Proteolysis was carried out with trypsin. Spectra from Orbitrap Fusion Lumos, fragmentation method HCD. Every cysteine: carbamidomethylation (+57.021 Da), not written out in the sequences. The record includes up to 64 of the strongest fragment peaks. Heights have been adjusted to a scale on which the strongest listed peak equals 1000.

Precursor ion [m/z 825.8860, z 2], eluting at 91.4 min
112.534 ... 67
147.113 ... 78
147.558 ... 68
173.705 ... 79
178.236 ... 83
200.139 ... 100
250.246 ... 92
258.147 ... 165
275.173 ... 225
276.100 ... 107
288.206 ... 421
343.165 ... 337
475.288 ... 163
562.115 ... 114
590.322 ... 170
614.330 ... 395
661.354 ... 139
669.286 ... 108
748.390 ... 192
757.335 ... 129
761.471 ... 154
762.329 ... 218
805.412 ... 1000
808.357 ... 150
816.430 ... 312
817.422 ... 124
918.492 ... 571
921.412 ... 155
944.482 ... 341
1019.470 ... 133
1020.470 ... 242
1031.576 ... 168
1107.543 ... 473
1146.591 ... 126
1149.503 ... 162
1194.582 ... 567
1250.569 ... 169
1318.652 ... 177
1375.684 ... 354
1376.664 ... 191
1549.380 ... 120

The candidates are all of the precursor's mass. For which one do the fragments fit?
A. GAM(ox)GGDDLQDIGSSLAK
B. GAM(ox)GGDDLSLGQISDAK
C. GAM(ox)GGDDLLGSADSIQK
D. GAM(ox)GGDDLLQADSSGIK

Selected: C, GAM(ox)GGDDLLGSADSIQK.

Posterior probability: 0.99
Identified fragments:
147.113,y(1)
258.147,y(2)-NH3
275.173,y(2)
276.100,b(3)
475.288,y(4)
590.322,y(5)
661.354,y(6)
669.286,b(8)-CH4SO
748.390,y(7)
805.412,y(8)
918.492,y(9)
1031.576,y(10)
1318.652,y(13)
1375.684,y(14)